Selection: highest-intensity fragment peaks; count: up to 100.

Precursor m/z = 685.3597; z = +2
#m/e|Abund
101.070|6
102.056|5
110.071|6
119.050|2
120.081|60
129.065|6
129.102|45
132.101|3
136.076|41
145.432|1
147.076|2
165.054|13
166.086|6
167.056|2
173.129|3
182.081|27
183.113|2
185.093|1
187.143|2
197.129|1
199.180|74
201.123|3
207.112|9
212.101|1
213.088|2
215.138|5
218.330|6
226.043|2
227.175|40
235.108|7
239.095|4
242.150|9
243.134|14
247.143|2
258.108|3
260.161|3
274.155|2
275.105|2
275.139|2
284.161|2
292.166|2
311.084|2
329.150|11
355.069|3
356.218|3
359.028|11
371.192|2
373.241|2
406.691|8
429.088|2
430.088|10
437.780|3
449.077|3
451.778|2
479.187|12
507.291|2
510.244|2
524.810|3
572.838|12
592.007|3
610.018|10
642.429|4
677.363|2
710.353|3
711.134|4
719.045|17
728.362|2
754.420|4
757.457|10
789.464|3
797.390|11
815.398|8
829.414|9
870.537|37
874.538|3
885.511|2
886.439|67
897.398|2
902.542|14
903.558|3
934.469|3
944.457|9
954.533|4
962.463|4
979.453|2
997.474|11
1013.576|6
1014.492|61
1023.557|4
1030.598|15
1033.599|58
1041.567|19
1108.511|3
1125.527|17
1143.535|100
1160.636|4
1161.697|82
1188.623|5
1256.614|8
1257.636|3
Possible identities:
1) LLEQGGRLSSFY (very strong, 99%)
Calculated mass: 1368.7038 Da; Explained intensity: 55%; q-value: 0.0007; Taxon: Homo sapiens
What each peak is: 1143.535 [y10], 199.180 [a2], 886.439 [y8], 1014.492 [y9], 120.081 [imm F], 136.076 [imm Y], 227.175 [b2], 182.081 [y1], 1041.567 [b10], 1125.527 [y10-H2O], 243.134 [LE internal], 997.474 [y9-NH3], 329.150 [y2], 207.112 [SF-CO internal], 829.414 [y7], 1256.614 [y11], 235.108 [SF internal], 1013.576 [a10], 101.070 [imm Q], 102.056 [imm E], 215.138 [LE-CO internal], 1188.623 [b11], 1160.636 [a11], 754.420 [b7], 1023.557 [b10-H2O], 954.533 [b9], 258.108 [EQ internal], 356.218 [b3], 201.123 [LS internal], 173.129 [LS-CO internal], 183.113 [LS-H2O internal], 371.192 [LEQ internal]

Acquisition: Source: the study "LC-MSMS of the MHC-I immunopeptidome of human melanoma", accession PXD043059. Taxonomy: Homo sapiens. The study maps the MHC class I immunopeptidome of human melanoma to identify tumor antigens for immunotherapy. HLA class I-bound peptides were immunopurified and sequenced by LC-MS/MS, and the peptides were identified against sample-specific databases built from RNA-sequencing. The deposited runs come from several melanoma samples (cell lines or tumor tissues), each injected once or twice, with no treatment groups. No protease step here; the peptides were measured undigested. For these measurements the instrument was orbitrap.